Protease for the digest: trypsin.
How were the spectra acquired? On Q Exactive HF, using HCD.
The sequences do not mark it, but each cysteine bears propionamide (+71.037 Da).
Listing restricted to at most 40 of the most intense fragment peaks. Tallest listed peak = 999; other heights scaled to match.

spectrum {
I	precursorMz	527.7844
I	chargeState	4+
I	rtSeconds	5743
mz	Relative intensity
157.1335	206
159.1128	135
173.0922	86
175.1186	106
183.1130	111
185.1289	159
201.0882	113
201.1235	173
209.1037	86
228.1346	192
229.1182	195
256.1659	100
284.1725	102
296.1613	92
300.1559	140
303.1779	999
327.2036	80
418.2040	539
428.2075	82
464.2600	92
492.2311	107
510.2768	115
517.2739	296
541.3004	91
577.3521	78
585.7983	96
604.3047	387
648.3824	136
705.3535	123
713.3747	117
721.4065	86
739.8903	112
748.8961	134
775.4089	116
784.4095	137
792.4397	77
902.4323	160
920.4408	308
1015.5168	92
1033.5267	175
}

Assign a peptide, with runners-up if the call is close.
GAVEALAAALAHISGATSVDQR (confidence 99%)

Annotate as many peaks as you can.
int AL-CO at 157.1335; int AT at 173.0922; y(1) at 175.1186; int IS-H2O at 183.1130; int AL at 185.1289; int EA at 201.0882; int IS at 201.1235; int AH at 209.1037; b(3) at 228.1346; int VE at 229.1182; int ALA at 256.1659; int AVE at 300.1559; y(2) at 303.1779; int ALAA at 327.2036; y(3) at 418.2040; b(5) at 428.2075; y(4) at 517.2739; b(6) at 541.3004; y(11)²⁺ at 585.7983; y(5) at 604.3047; y(6) at 705.3535; y(14)²⁺ at 713.3747; y(15)-H2O²⁺ at 739.8903; y(15)²⁺ at 748.8961; y(16)-H2O²⁺ at 775.4089; y(16)²⁺ at 784.4095; y(9)-H2O at 902.4323; y(9) at 920.4408; y(10)-H2O at 1015.5168; y(10) at 1033.5267

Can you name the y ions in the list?
y1, y2, y3, y4, y5, y6, y9, y10, y11, y14, y15 and y16.

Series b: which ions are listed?
b3, b5 and b6.